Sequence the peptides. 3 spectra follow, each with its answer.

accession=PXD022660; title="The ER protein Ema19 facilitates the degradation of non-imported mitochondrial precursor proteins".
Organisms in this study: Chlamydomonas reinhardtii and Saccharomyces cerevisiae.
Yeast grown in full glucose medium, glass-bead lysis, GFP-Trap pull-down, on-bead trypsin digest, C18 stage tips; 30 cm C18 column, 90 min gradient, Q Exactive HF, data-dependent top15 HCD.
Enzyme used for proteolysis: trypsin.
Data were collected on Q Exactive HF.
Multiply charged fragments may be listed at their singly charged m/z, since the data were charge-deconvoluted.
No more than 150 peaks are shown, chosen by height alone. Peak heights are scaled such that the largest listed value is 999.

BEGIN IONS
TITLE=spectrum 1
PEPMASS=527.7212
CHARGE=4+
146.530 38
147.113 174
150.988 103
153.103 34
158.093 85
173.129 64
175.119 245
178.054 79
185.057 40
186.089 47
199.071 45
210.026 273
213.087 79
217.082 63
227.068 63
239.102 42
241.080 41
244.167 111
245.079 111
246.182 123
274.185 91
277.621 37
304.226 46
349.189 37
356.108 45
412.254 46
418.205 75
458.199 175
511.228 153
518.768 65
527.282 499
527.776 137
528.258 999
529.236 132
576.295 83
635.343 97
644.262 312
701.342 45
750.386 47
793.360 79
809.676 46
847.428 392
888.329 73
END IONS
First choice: ARDDADEDEEDPDTRSSGK
Probability: 90%
Precursor error: -0.8 ppm; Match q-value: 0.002; Protein match: V-type proton ATPase subunit B (VMA2, P16140); Position in protein: 488-506
Explained peaks: y1 = 147.113 | y6 = 635.343 | y8 = 847.428 | b4 = 458.199 | b6 = 644.262 | b8 = 888.329 | b5-H2O = 511.228

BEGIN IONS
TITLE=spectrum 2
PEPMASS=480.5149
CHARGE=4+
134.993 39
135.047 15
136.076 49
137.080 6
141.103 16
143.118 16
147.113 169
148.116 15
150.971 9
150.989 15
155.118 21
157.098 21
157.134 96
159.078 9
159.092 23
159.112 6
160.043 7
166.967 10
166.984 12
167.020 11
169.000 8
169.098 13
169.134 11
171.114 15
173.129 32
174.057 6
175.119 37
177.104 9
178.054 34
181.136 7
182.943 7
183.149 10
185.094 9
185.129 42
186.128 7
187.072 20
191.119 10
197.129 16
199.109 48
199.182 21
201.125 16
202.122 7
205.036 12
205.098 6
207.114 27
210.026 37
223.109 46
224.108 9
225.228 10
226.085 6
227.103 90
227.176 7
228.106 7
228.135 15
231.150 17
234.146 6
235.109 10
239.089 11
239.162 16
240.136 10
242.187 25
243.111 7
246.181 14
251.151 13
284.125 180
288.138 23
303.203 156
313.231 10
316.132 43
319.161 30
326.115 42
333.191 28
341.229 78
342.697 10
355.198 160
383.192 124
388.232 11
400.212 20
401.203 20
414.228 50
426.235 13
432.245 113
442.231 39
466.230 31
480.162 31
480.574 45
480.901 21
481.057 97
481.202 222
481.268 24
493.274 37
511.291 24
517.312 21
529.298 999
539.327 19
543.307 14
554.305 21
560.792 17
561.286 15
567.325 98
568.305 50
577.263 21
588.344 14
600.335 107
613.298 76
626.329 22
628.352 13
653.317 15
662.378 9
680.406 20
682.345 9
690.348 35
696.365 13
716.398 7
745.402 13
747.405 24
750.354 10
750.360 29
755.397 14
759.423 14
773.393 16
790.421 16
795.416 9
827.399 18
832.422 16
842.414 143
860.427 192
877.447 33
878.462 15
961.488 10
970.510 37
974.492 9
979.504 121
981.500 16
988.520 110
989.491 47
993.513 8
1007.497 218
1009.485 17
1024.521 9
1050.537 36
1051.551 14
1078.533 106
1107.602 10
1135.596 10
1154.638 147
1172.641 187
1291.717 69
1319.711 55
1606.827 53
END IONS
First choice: ALKPSGIRDFSFAPEGVK
Probability: 99%
Precursor error: -0.4 ppm; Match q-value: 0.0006; Protein match: Eukaryotic translation initiation factor 3 subunit B (PRT1, P06103); Position in protein: 372-389
Explained peaks: y1 = 147.113 | y2 = 246.181 | y3 = 303.203 | y4 = 432.245 | y5 = 529.298 | y6 = 600.335 | y7 = 747.405 | y9 = 981.500 | y14++ = 755.397 | y15 = 1606.827 | b2 = 185.129 | b10++ = 543.307 | b11 = 1172.641 | b12 = 1319.711 | y5-H2O = 511.291 | y10-H2O = 1078.533 | b4-NH3++ = 197.129 | b11-H2O = 1154.638 | b17-NH3++ = 878.462 | a2 = 157.134 | a12 = 1291.717 | int(AP-CO) = 141.103 | int(GI-CO) = 143.118 | int(GV) = 157.098 | int(EG-CO) = 159.078 | int(AP) = 169.098 | int(GI) = 171.114 | int(EG) = 187.072 | int(PE-CO) = 199.109 | int(FS-CO) = 207.114 | int(PE) = 227.103 | int(FS) = 235.109 | int(LK) = 242.187 | int(PEG) = 284.125 | int(PSGI) = 355.198 | int(PEGV) = 383.192 | int(PSGIRD) = 626.329 | y1 13C = 148.116 | int(PE) 13C = 228.106

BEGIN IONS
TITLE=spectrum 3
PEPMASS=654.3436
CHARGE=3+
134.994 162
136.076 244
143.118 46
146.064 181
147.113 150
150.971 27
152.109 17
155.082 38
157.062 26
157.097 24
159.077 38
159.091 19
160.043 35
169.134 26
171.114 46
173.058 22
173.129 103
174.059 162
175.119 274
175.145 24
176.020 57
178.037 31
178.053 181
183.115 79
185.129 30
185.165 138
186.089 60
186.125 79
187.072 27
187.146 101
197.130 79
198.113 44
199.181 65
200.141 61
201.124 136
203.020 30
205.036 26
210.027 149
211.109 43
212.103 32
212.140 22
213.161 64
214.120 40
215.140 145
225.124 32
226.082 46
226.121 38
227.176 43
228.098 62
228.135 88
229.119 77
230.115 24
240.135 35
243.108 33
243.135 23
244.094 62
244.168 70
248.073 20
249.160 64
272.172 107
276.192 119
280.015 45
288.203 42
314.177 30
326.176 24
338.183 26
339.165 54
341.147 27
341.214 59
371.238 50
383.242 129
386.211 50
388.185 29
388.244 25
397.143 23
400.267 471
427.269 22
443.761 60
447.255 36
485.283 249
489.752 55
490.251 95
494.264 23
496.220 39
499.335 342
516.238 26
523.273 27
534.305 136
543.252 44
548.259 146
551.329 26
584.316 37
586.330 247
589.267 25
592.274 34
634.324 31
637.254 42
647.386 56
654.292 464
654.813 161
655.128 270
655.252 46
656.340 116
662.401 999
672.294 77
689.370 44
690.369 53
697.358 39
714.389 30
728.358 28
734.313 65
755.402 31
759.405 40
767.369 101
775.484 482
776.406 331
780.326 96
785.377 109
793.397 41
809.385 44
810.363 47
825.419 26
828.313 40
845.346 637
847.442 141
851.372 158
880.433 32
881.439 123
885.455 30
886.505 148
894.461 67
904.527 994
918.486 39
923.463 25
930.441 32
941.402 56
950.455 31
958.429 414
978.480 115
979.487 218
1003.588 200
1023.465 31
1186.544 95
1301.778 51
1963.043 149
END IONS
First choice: [Acetyl]-MENDKGQLVELYVPRK
Probability: 99%
Precursor error: +0.1 ppm; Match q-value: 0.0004
Explained peaks: y1 = 147.113 | y2++ = 152.109 | y3 = 400.267 | y4 = 499.335 | y5 = 662.401 | y6 = 775.484 | y6++ = 388.244 | y7 = 904.527 | y8 = 1003.588 | b1 = 174.059 | b7 = 845.346 | b8 = 958.429 | b10 = 1186.544 | y3-NH3 = 383.242 | y7-H2O++ = 443.761 | b7-NH3 = 828.313 | b8-NH3 = 941.402 | a1 = 146.064 | a8 = 930.441 | int(VP-CO) = 169.134 | int(LV-CO) = 185.165 | int(GQ) = 186.089 | int(KG) = 186.125 | int(VP) = 197.130 | int(VE-CO) = 201.124 | int(VE-H2O) = 211.109 | int(LV) = 213.161 | int(EL-CO) = 215.140 | int(EL-H2O) = 225.124 | int(EN-H2O) = 226.082 | int(VE) = 229.119 | int(EL) = 243.135 | int(EN) = 244.094 | int(KGQL) = 427.269 | imm(Y) = 136.076